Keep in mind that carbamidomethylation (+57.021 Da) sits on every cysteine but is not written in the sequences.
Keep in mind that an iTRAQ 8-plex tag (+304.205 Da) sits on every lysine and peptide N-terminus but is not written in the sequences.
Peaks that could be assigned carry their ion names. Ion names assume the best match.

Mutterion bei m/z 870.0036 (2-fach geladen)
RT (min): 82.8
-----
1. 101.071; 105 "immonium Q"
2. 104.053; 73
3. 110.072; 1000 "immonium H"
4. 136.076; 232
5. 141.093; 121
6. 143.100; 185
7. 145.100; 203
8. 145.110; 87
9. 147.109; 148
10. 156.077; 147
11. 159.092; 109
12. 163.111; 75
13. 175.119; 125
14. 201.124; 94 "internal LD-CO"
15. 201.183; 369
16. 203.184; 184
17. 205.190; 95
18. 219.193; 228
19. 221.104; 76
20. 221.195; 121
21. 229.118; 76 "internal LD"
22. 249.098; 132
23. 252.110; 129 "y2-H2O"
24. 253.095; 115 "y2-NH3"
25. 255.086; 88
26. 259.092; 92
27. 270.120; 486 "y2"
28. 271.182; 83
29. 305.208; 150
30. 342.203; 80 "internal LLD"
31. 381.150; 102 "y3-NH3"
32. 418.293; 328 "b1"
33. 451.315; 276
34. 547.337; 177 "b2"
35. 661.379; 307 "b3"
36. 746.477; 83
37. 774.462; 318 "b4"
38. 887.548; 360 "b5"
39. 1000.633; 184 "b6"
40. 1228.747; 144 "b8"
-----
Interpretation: LENLLLLDLQHN
Match confidence: 99%
Other candidates: none close
Modifications: only the fixed ones
Chemical formula: C71[13C]7H131N20[15N]O23
Calculated monoisotopic mass: 1737.9932 Da
Precursor error: -0.3 ppm
Species: Homo sapiens
Measured neutral mass: 1737.993 Da
Order not fixed by the main ion series: L7-D8, L9-Q10, H11-N12

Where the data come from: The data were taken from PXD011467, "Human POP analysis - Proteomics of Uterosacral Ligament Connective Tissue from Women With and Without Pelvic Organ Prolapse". The specimen is from Homo sapiens. The sample: material: uterosacral ligament connective tissue. Digestion of the proteins employed trypsin. The mass spectrometer used for acquisition was Q Exactive.